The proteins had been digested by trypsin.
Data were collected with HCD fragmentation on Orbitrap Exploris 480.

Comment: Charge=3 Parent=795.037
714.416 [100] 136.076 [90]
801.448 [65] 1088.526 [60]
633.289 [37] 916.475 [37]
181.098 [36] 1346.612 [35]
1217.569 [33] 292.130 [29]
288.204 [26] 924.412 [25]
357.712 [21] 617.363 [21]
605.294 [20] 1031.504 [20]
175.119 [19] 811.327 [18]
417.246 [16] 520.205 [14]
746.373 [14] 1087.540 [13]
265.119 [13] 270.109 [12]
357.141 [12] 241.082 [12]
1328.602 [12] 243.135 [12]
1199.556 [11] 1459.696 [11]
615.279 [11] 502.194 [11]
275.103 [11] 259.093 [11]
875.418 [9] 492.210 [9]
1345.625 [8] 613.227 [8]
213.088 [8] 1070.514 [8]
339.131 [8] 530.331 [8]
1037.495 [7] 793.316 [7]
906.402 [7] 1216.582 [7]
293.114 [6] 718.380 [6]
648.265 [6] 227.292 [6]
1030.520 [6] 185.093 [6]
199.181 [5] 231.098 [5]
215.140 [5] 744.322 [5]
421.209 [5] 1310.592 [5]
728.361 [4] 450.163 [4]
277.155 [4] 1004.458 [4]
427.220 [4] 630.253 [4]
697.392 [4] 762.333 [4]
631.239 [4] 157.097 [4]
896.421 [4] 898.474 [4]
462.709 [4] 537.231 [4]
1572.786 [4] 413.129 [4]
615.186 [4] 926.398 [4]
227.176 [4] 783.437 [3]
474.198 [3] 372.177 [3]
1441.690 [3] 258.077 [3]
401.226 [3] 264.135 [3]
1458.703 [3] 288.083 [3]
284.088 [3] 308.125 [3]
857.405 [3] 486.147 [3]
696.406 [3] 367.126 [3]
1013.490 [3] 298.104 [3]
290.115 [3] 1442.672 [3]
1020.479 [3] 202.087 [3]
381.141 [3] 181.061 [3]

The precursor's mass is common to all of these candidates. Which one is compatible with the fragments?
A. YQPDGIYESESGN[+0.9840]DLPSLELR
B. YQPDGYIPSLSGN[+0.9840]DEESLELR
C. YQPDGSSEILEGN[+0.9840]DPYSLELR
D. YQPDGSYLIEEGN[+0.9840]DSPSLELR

Answer: D, YQPDGSYLIEEGN[+0.9840]DSPSLELR.

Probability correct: 0.95
Peak annotations: 136.076 Imm-Y, 157.097 internal SP-28, 175.119 y1, 185.093 internal SP, 199.181 internal LI-28, 213.088 internal PD, 215.140 internal IE-28, 227.176 internal LI, 231.098 internal EE-28, 241.082 internal EE-18, 243.135 internal IE, 259.093 internal EE, 264.135 a2, 270.109 internal PDG, 275.103 b2-17, 277.155 internal YL, 288.083 internal GN[+0.9840]D, 288.204 y2, 290.115 internal GSY-18, 292.130 b2, 308.125 internal GSY, 357.141 internal PDGS, 357.712 y6(2+), 372.177 internal IEE, 401.226 y7(2+), 417.246 y3, 421.209 internal GSYL, 427.220 internal PSLE, 520.205 internal PDGSY, 530.331 y4, 617.363 y5, 630.253 b6-18, 631.239 b6-17, 633.289 internal PDGSYL, 648.265 b6, 696.406 y6-18, 697.392 y6-17, 714.416 y6, 783.437 y7-18, 793.316 b7-18, 801.448 y7, 811.327 b7, 896.421 a8, 906.402 b8-18, 916.475 y8, 924.412 b8, 1013.490 y9-18, 1020.479 b9-17, 1031.504 y9, 1037.495 b9, 1070.514 y10-18, 1088.526 y10, 1199.556 y11-18, 1217.569 y11, 1328.602 y12-18, 1346.612 y12, 1441.690 y13-18, 1442.672 y13-17, 1459.696 y13, 1572.786 y14